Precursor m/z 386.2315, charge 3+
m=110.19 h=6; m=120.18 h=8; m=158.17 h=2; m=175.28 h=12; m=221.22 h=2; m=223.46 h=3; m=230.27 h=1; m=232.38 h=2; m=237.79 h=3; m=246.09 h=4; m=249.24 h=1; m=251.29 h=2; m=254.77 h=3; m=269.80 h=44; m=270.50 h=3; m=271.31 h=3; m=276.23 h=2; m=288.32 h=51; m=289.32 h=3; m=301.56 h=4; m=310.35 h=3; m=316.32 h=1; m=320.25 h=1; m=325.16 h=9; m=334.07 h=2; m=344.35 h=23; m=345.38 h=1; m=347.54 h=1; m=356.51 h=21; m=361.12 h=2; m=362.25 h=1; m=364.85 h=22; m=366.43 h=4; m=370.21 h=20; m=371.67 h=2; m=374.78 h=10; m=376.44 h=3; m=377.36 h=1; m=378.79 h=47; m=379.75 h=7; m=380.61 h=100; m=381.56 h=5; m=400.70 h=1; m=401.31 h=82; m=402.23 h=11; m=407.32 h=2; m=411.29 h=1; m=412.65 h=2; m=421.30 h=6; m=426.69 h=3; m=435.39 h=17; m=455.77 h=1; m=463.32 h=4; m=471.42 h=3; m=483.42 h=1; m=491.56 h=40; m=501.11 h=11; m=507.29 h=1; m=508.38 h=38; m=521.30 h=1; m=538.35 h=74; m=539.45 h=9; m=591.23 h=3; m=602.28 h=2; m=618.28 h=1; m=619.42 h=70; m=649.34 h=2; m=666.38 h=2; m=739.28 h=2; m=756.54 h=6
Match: [TMT6plex]-NFQHILR
Certainty: confident, 99%
Monoisotopic mass: 1155.6716 Da
Error: +1.0 ppm
Cleavages seen: 5 of 6
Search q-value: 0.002
Organism: Paratrimastix pyriformis
Order not shown by the fragments: F2-Q3
Peak labels: 110.19 Imm-H, 120.18 Imm-F, 175.28 y1, 269.80 y4++, 288.32 y2, 344.35 b1, 378.79 b4++, 380.61 parent-H2O+++, 401.31 y3, 402.23 y3 isotope, 435.39 b5++, 463.32 a2, 491.56 b2 or b6++, 538.35 y4, 539.45 y4 isotope, 619.42 b3, 756.54 b4

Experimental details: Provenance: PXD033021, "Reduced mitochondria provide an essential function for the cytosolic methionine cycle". Material from Paratrimastix pyriformis was analysed. Experimental condition: material: cells; tmt channels: differential centrifugation subcellular fractions (LOPIT). The peptides come from proteins digested with trypsin. Fragmentation: CID; instrument: Orbitrap Fusion. Fragments were measured at unit resolution, so match them within 0.5 m/z.